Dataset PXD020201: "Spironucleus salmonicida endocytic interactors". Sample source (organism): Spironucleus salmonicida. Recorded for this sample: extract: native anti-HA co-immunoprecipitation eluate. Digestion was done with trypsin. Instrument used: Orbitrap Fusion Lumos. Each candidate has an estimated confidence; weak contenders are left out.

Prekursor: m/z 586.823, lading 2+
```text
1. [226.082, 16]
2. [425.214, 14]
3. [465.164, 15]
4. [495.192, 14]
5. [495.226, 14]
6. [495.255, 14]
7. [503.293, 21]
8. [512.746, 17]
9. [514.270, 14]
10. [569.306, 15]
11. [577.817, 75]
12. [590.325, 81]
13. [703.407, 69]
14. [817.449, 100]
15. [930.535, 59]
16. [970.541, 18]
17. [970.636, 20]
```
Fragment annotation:
m/z 226.082: b2-17
m/z 503.293: y4
m/z 577.817: prec-18^2
m/z 590.325: y5
m/z 703.407: y6
m/z 817.449: y7
m/z 930.535: y8
Proposed sequence: QNLNLSQISR [99%]
Mods: none; Theoretical neutral mass: 1171.6309 Da; Backbone bonds with an ion: 5 of 9; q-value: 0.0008; Protein's organism: Spironucleus salmonicida; Order not fixed by the main ion series: Q1-N2, Q7-R10